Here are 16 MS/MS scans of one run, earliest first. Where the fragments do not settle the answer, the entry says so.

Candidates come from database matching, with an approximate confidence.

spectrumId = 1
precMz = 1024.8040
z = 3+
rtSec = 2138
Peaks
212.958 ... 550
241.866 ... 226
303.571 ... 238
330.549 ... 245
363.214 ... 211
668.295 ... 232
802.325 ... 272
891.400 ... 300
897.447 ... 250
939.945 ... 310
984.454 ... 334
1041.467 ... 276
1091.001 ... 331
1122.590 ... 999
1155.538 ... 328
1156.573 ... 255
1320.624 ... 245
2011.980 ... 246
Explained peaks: 897.447: y8; 1122.590: y10; 1041.467: y19^2; 1091.001: y20^2; 1155.538: y21^2
Peptide: TSTEQSQEVDSVSPEETDPKPSQPEPSR via the M+1 peak
Reliability: tentative

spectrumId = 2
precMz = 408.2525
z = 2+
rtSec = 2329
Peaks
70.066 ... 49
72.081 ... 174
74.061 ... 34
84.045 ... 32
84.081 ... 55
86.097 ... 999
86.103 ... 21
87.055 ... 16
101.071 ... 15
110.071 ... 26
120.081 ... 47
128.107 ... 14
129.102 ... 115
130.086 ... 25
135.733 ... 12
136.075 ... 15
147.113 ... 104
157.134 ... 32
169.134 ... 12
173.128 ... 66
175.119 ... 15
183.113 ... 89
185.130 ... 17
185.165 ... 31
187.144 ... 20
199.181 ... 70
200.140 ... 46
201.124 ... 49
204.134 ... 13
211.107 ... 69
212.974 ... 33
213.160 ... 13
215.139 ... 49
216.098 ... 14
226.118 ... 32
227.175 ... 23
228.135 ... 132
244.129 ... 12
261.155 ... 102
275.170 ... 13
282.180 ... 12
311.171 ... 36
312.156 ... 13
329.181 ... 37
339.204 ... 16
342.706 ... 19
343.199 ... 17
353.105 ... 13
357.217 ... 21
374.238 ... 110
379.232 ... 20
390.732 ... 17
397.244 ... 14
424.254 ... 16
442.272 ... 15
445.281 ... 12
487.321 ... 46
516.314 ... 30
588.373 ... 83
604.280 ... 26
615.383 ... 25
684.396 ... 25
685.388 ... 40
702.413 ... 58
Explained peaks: 147.113: y1; 261.155: y2; 374.238: y3; 487.321: y4; 588.373: y5; 702.413: y6; 228.135: b2; 329.181: b3; 129.102: y1-H2O; 130.086: y1-NH3; 244.129: y2-NH3; 357.217: y3-NH3; 684.396: y6-H2O; 685.388: y6-NH3; 342.706: y6-H2O^2; 343.199: y6-NH3^2; 211.107: b2-NH3; 311.171: b3-H2O; 312.156: b3-NH3; 424.254: b4-H2O; 200.140: a2; 187.144: int TI-CO; 199.181: int IL-CO; 215.139: int TI; 216.098: int NT; 227.175: int IL; 74.061: imm T; 84.081: imm K-NH3; 86.097: imm L/I; 87.055: imm N
Peptide: LNTILNK
Reliability: fairly confident

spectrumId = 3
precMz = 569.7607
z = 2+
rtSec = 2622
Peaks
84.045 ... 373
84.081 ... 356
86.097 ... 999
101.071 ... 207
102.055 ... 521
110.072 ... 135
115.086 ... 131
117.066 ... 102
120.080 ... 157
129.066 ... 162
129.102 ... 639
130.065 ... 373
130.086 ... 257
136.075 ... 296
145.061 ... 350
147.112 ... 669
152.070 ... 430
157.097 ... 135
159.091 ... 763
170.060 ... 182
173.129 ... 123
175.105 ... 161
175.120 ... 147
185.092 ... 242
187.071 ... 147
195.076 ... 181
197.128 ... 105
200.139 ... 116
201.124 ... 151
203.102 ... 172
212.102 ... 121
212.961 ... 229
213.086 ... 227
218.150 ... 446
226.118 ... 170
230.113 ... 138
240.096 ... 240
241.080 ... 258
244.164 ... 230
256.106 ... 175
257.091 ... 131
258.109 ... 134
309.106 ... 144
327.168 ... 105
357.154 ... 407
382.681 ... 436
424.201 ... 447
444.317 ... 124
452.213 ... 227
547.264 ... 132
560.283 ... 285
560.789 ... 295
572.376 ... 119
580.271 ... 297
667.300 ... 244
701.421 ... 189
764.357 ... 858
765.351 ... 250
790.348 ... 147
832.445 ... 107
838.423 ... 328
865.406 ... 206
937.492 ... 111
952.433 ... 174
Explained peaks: 147.112: y1; 452.213: y3; 580.271: y5; 667.300: y6; 764.357: y7; 382.681: y7^2; 865.406: y8; 952.433: y9; 129.102: y1-H2O; 130.086: y1-NH3; 424.201: y8-H2O^2; 256.106: b2-H2O; 357.154: b3-H2O; 84.081: imm K-NH3; 159.091: imm W
Peptide: WSTPSGASW(diox)K
Reliability: fairly confident
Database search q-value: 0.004
Organism: Bos taurus

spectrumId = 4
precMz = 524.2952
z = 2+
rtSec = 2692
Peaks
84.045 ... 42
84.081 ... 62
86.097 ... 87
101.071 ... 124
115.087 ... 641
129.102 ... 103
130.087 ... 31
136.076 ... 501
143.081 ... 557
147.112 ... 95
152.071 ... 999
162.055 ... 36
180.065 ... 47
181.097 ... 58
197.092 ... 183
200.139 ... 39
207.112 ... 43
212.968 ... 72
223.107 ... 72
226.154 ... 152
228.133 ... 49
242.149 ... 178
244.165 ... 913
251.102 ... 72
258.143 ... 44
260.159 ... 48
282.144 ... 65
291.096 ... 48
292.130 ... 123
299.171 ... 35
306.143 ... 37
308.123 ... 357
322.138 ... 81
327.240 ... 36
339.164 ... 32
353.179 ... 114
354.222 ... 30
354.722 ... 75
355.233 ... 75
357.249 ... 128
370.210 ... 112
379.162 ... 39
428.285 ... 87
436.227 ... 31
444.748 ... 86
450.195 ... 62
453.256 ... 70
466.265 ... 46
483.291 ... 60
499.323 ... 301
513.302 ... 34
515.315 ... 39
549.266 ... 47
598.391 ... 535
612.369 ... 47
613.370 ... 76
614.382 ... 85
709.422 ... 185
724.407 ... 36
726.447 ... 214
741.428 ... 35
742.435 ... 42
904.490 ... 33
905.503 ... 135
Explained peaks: no assignments
Peptide: unassigned

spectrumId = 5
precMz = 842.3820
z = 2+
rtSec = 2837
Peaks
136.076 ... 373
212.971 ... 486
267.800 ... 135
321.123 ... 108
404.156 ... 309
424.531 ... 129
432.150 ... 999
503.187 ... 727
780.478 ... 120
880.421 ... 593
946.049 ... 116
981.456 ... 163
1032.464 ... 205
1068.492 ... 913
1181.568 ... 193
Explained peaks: 1068.492: y9; 1181.568: y10
Peptide: EAWDIESSPMMMKK via the M+1 peak
Reliability: tentative

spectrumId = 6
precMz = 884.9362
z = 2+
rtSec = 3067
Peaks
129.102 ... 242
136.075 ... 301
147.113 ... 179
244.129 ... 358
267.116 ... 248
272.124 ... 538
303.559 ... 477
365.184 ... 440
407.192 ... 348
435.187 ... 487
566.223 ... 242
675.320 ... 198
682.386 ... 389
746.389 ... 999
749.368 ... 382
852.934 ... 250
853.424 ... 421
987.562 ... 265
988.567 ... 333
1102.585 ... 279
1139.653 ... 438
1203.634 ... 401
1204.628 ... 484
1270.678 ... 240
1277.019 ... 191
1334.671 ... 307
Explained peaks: 147.113: y1; 365.184: y3; 746.389: y7; 987.562: y9; 1102.585: y10; 1203.634: y11; 1334.671: y12; 749.368: y13^2; 272.124: b3; 435.187: b4; 566.223: b5; 129.102: y1-H2O; 682.386: y7-CH4SO; 1270.678: y12-CH4SO; 244.129: a3; 407.192: a4; 852.934: precursor-CH4SO^2; 136.075: imm Y; 1204.628: y11 13C
Peptide: N(deam)GVYMTDIKPQGVAM(ox)K
Reliability: fairly confident
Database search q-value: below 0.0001
Organism: Bos taurus

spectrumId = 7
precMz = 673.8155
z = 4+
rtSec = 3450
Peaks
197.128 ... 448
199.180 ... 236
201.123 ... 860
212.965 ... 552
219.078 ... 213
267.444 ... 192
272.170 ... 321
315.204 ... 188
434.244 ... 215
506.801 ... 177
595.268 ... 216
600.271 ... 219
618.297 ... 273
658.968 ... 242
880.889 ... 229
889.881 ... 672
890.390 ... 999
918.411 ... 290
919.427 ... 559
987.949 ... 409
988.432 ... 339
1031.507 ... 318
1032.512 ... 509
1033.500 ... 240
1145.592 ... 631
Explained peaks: 434.244: y3; 889.881: y15^2; 987.949: y17^2; 658.968: y17^3; 201.123: b2; 618.297: b7; 880.889: y15-H2O^2; 890.390: y15^2 13C
Peptide: SIM(ox)AAAGVPVVEGYHGEDQSDQC(pam)LK via the M+1 peak
Reliability: tentative

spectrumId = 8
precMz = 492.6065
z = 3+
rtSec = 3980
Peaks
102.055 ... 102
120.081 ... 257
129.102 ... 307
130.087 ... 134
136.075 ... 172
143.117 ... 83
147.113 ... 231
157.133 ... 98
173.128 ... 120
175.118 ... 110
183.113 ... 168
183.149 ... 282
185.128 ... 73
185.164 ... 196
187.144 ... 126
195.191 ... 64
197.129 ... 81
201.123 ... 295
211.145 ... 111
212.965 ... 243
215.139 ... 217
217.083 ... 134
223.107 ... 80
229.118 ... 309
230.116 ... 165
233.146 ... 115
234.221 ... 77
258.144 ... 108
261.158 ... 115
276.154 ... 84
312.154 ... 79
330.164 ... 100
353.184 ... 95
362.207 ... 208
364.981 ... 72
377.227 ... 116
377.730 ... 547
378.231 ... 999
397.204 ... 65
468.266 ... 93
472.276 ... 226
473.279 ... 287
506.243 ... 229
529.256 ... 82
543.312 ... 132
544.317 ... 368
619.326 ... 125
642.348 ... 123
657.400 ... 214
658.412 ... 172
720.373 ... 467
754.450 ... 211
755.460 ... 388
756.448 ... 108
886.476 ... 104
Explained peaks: 147.113: y1; 276.154: y2; 506.243: y4; 619.326: y5; 720.373: y6; 201.123: b2; 330.164: b3; 642.348: b6; 129.102: y1-H2O; 130.087: y1-NH3; 258.144: y2-H2O; 886.476: y8-H2O; 183.113: b2-H2O; 312.154: b3-H2O; 173.128: a2; 102.055: imm E
Peptide: LSEIQALTLTEEK via the M+1 peak
Reliability: confident
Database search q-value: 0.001
Organism: Bos taurus

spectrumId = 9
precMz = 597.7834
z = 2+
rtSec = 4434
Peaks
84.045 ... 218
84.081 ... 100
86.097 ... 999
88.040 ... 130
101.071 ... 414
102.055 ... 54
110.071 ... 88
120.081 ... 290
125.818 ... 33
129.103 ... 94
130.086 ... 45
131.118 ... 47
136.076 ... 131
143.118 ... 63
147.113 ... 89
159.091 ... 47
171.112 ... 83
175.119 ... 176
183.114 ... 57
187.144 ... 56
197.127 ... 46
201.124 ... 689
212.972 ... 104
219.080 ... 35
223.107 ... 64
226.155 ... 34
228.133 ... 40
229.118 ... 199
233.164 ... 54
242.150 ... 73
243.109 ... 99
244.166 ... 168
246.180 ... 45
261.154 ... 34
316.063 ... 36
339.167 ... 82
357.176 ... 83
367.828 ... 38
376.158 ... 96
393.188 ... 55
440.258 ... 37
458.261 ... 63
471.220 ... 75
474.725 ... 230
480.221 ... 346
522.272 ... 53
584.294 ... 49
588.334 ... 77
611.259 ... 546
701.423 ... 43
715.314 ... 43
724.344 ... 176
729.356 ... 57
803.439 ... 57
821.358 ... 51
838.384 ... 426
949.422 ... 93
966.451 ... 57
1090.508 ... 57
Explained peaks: 175.119: y1; 393.188: y2; 480.221: y3; 611.259: y4; 724.344: y5; 838.384: y6; 966.451: y7; 229.118: b2; 357.176: b3; 471.220: b4; 376.158: y2-NH3; 821.358: y6-NH3; 949.422: y7-NH3; 474.725: y7-H2O^2; 339.167: b3-H2O; 88.040: a1; 201.124: a2; 219.080: int MS; 228.133: int NL; 242.150: int LQ; 243.109: int QN; 84.045: imm Q-NH3; 86.097: imm L/I; 101.071: imm Q; 159.091: imm W
Peptide: DLQNLMSW(diox)R
Reliability: fairly confident
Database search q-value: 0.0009
Organism: Bos taurus

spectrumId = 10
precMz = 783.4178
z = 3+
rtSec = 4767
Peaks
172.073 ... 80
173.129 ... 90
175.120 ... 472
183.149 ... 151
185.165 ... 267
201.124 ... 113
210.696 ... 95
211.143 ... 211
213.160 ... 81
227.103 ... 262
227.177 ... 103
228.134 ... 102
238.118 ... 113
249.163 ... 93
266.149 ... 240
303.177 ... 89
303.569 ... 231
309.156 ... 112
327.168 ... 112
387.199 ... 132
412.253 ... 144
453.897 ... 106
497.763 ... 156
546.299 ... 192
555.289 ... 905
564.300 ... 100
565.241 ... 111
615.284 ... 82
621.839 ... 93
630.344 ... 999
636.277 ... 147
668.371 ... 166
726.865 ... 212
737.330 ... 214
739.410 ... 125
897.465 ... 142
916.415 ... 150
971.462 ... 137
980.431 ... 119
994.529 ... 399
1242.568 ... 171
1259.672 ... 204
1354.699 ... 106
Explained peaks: 175.120: y1; 387.199: y3; 555.289: y5; 668.371: y6; 739.410: y7; 897.465: y9; 994.529: y10; 497.763: y10^2; 1259.672: y13; 630.344: y13^2; 201.124: b2; 564.300: b5; 621.839: y13-NH3^2; 546.299: b5-H2O; 173.129: a2; 183.149: int LP-CO; 211.143: int LP; 227.103: int PE; 227.177: int LL; 266.149: int PPA; 327.168: int APGT; 412.253: int LLGQ
Peptide: SISYLLGQPEPPAPGTALPAPDR via the M+1 peak
Reliability: fairly confident
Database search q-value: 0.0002
Organism: Bos taurus

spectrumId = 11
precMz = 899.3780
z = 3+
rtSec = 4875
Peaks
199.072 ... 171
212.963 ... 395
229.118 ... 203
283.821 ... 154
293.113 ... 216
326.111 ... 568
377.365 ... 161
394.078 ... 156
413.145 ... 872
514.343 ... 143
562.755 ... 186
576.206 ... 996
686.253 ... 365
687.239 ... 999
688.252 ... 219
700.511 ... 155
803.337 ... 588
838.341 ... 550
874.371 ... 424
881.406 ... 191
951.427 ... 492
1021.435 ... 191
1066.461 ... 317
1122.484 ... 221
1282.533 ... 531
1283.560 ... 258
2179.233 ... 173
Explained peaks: 326.111: y2; 413.145: y3; 576.206: y4; 803.337: y6; 874.371: y7; 1021.435: y8; 1122.484: y9; 838.341: b7; 951.427: b8; 1066.461: b9; 1282.533: b11; 686.253: y5-H2O; 687.239: y5-NH3; 229.118: int ID; 293.113: int YE
Peptide: GNDDHWIIDTDYETFAVQYSC(triox)R
Reliability: fairly confident
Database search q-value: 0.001
Organism: Bos taurus

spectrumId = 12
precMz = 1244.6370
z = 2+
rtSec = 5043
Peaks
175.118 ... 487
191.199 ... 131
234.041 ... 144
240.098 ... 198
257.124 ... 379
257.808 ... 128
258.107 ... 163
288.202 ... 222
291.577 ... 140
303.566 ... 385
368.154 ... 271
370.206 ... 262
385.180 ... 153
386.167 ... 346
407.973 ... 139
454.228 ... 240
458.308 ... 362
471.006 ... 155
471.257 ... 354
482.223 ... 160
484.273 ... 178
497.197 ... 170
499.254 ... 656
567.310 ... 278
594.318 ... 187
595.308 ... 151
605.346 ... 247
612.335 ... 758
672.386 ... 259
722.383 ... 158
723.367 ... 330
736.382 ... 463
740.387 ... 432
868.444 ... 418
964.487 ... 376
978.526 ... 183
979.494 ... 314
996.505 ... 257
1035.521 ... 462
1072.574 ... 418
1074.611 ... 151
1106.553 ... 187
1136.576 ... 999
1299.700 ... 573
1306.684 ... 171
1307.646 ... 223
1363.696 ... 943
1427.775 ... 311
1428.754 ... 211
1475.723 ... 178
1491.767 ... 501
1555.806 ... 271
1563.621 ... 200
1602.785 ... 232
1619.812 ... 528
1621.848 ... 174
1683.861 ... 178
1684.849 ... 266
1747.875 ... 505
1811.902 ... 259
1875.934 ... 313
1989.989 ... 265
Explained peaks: 175.118: y1; 288.202: y2; 458.308: y4; 605.346: y5; 736.382: y6; 964.487: y8; 1035.521: y9; 1136.576: y10; 1306.684: y12; 1363.696: y13; 1491.767: y14; 1619.812: y15; 1747.875: y16; 1875.934: y17; 257.124: b3; 386.167: b4; 499.254: b5; 612.335: b6; 740.387: b7; 868.444: b8; 996.505: b9; 672.386: y6-CH4SO; 1072.574: y10-CH4SO; 1299.700: y13-CH4SO; 1602.785: y15-NH3; 240.098: b3-NH3; 368.154: b4-H2O; 482.223: b5-NH3; 594.318: b6-H2O; 595.308: b6-NH3; 722.383: b7-H2O; 723.367: b7-NH3; 979.494: b9-NH3; 1106.553: b10-H2O; 471.257: a5; 258.107: int QE; 370.206: int LQQ; 385.180: int QQQ; 484.273: int QELL
Peptide: AGQELLQQQQGGITAEVMM(ox)GILR via the M+1 peak
Reliability: fairly confident
Alternative assignments: AGQELLQQQQGGITAEVM(ox)MGILR via the M+1 peak - doubtful
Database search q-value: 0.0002
Organism: Bos taurus

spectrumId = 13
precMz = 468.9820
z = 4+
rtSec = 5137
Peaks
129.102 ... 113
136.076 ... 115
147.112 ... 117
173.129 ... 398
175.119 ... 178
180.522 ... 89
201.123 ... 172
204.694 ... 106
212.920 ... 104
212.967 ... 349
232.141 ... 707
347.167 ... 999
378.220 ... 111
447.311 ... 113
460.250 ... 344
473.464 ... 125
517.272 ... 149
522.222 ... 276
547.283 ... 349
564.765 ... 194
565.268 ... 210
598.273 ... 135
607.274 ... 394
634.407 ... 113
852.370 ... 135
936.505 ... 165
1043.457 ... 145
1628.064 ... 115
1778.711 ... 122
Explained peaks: 175.119: y1; 232.141: y2; 347.167: y3; 460.250: y4; 547.283: y5; 522.222: b10^2; 607.274: b12^2; 598.273: b12-H2O^2; 173.129: int LS-CO; 201.123: int LS
Peptide: MTGHTHSSFGLGLSIN(deam)GR
Reliability: fairly confident
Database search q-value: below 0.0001
Organism: Bos taurus

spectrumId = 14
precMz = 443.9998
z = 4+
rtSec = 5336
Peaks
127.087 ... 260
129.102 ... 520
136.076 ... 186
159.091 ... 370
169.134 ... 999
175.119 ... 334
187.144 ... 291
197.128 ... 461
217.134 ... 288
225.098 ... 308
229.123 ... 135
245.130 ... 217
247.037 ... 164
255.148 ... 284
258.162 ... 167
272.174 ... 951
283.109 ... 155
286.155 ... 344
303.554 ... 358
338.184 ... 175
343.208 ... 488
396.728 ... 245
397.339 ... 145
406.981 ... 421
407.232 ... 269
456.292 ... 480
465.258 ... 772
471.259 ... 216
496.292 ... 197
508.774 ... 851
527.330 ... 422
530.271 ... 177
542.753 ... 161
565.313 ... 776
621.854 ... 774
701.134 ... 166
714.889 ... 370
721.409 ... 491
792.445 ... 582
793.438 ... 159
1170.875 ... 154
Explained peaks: 175.119: y1; 272.174: y2; 343.208: y3; 456.292: y4; 527.330: y5; 721.409: y7; 792.445: y8; 396.728: y8^2; 465.258: y9^2; 508.774: y10^2; 565.313: y11^2; 621.854: y12^2; 714.889: y13^2; 406.981: y15^4; 245.130: b2; 530.271: b4; 255.148: y2-NH3; 217.134: a2; 169.134: int PV-CO; 197.128: int PV; 225.098: int SH; 286.155: int VW; 338.184: int ISH; 496.292: int PVWI; 159.091: imm W; 407.232: y15^4 13C
Peptide: FPVWIISHAGHALAPR via the M+1 peak
Reliability: confident
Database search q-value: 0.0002
Organism: Bos taurus

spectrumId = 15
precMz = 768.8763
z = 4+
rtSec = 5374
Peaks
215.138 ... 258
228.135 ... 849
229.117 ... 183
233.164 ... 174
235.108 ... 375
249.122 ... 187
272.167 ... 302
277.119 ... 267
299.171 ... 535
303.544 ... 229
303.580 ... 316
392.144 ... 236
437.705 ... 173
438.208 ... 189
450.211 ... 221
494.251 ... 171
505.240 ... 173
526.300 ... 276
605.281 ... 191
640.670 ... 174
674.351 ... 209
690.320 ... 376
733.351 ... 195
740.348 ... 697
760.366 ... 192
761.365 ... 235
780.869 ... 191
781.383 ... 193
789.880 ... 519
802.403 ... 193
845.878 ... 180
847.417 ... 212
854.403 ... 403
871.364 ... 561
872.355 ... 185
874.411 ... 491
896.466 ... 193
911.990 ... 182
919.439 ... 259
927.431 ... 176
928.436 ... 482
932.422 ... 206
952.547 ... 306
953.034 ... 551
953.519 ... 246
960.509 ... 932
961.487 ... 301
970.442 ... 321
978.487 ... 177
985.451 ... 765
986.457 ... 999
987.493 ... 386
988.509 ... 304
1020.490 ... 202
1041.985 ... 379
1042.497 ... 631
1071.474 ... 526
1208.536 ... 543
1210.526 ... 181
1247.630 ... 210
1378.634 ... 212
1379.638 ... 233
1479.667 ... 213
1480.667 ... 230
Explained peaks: 450.211: y3; 871.364: y6; 970.442: y7; 1071.474: y8; 1208.536: y9; 1378.634: y11; 1479.667: y12; 740.348: y12^2; 789.880: y13^2; 854.403: y14^2; 985.451: y16^2; 1041.985: y17^2; 228.135: b2; 299.171: b3; 526.300: b5; 760.366: b7; 874.411: b8; 987.493: b9; 780.869: y13-H2O^2; 781.383: y13-NH3^2; 845.878: y14-NH3^2; 919.439: y15-NH3^2; 229.117: int LD; 249.122: int FE-CO; 277.119: int FE; 392.144: int DFE; 761.365: b7 13C; 1379.638: y11 13C; 1480.667: y12 13C
Peptide: NLAQVSM(ox)NLLDFEVTGLHTVYEETC(pam)R via the M+3 peak
Reliability: confident
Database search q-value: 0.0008
Organism: Bos taurus

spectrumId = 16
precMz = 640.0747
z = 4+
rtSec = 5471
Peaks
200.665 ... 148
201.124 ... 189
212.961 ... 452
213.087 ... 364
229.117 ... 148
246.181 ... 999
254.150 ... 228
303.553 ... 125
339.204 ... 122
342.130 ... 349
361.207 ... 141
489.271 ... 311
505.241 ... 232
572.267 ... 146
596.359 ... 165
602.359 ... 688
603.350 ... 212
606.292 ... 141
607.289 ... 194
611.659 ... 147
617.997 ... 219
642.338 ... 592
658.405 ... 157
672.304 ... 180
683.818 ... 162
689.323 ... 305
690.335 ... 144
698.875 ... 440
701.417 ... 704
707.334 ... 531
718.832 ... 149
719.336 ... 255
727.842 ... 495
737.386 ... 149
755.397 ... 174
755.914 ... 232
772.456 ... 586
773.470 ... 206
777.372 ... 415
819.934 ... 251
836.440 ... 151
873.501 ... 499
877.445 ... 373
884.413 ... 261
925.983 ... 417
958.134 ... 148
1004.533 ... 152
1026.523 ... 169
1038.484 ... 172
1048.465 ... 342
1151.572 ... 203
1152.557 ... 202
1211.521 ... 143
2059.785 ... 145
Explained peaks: no assignments
Peptide: unknown

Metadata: Species sampled: Bos taurus. Peptides were generated by digestion with trypsin. Instrument of acquisition: Q Exactive HF.